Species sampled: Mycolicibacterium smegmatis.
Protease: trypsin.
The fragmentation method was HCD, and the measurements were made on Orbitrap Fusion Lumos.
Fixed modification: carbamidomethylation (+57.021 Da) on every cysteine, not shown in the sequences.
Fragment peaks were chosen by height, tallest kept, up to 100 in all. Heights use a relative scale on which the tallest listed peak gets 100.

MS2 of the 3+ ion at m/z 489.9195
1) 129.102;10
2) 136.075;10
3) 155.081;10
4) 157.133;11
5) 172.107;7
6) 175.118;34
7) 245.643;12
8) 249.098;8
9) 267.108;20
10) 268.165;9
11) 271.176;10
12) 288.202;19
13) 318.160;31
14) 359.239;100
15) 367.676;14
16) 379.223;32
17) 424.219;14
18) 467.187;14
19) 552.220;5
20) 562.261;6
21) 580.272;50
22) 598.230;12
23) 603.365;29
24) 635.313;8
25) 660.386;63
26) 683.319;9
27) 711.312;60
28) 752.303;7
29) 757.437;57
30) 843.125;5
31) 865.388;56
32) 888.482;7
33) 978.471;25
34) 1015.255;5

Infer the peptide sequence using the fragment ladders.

Precursor at m/z 489.9195 and 3+, hence neutral mass 1466.737 Da.

y series, C-terminal residue first, counted from water plus a proton (19.018):
y1 175.118: +156.100 = R
y2 288.202: +113.084 = L/I
y3 359.239: +71.037 = A
y5 603.365: +244.126 = a gap consistent with F + P, or L/I + M
y6 660.386: +57.021 = G
y7 757.437: +97.051 = P
y8 888.482: +131.045 = M
Final y -> MH+: 579.26 = a gap, left open

b ions in order from the N-terminus, measured from a proton (1.007):
b ion 580.272: +579.265 = a gap, left open
b ion 711.312: +131.040 = M
b ion 865.388: +154.076 = a gap consistent with G + P
b ion 978.471: +113.083 = L/I

Between the cleavages of b 978.471 and y 359.239, by the precursor mass: 131.04 = M

So far the sequence reads (579.265 Da)MPGLMALR, with masses in place of the unread parts. Read L as L or I.

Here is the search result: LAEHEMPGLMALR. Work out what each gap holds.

- LAEHE: calculated 579.265, observed 579.265
The whole peptide comes to 1466.737 Da, against 1466.737 measured.

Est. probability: 99%
Fragment matches: 155.081: internal-PG | 157.133: a2 | 175.118: y1 | 245.643: y4²⁺ | 249.098: internal-EH-H2O | 267.108: internal-EH | 268.165: internal-PGL | 271.176: y2-NH3 | 288.202: y2 | 359.239: y3 | 379.223: y7²⁺ | 467.187: internal-AEHE | 562.261: b5-H2O | 580.272: b5 | 603.365: y5 | 660.386: y6 | 683.319: a6 | 711.312: b6 | 757.437: y7 | 865.388: b8 | 888.482: y8 | 978.471: b9